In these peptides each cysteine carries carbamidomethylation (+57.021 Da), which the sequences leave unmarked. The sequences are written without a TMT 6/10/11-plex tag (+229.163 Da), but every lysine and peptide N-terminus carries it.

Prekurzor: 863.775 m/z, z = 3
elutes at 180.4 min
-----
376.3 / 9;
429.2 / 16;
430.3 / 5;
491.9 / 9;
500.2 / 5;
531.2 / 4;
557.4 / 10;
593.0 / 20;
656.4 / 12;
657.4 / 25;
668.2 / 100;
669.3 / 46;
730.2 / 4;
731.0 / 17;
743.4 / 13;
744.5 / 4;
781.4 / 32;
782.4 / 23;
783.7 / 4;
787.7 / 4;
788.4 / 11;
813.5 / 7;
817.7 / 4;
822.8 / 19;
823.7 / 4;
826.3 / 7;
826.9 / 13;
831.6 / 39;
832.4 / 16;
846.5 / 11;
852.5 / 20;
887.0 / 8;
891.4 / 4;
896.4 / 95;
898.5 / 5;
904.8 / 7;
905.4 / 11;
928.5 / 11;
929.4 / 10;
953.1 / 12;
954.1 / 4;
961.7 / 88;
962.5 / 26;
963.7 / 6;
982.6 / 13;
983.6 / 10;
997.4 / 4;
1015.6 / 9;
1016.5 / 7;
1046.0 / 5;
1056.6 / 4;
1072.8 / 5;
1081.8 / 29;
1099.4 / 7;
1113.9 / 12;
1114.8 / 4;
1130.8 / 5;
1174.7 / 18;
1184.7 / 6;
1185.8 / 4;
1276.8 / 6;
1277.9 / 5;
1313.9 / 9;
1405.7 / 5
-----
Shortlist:
  LAEISPAAMAEFNSFLPAAWSH | 99%
Mods: only the fixed ones; Bond coverage: 13 of 21; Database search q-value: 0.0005; Source protein: Acetyl-CoA synthetase (PAPYR_1269, A0ABQ8UX06); Protein positions: 457-478; Observed mass: 2588.303 Da; Order not shown by the fragments: L1-I4, P6-A8, P17-A18, W20-H22
Marked peaks:
y3	429.2
y3 M+1	430.3
b8++	491.9
y4	500.2
b9++	557.4
b10++	593.0
b4	656.4
b11++	657.4
y6	668.2
y6 M+1	669.3
b12++	731.0
b5	743.4
b5 M+1	744.5
y7	781.4
b13++	788.4
b14++	831.6
b15-H2O++	896.4
b15++	905.4
y8	928.5
b16++	961.7
b8	982.6
b8 M+1	983.6
y9-H2O	997.4
y9	1015.6
y9 M+1	1016.5
b10	1184.7
b10 M+1	1185.8
y12	1405.7

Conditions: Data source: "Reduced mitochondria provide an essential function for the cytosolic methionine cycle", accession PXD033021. The sample analysed here came from Paratrimastix pyriformis. The sample: material: cells; tmt channels: differential centrifugation subcellular fractions (LOPIT). The proteins were cleaved with trypsin. Peptides were fragmented with CID and the spectra were recorded on Orbitrap Fusion. The fragment scans are low resolution (about ±0.5 m/z).